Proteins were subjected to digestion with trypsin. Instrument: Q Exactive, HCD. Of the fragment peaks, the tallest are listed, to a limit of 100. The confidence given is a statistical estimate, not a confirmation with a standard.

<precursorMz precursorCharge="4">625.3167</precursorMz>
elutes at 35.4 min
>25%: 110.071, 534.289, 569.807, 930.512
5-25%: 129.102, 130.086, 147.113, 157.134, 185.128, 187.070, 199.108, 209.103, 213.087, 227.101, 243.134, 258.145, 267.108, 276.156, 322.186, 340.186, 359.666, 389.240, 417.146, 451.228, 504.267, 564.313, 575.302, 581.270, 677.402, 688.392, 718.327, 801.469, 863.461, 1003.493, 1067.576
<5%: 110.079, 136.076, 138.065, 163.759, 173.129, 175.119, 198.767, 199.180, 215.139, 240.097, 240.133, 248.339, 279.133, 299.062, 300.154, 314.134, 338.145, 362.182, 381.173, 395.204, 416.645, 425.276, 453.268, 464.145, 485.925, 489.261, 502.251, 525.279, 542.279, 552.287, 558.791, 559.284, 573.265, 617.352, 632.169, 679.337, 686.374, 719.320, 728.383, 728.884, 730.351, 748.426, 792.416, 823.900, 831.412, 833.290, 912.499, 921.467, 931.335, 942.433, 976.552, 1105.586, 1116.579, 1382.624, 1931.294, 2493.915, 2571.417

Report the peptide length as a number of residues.
Residue count: 22.

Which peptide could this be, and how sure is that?
KHFESTPDTPEIIATIHGEGYR (99%)

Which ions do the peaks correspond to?
ion	m/z
H immonium	110.07
Y immonium	136.08
y1	175.12
y6^2+	359.67
y3	395.20
y13^3+	485.93
y9^2+	502.25
y10^2+	558.79
y5	581.27
y6	718.33
y13^2+	728.38
y13^2+ iso1	728.88
b6	730.35
y7	831.41
b8	942.43
y9	1003.49
y10	1116.58

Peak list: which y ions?
y1, y3, y5, y6, y7, y9, y10 and y13.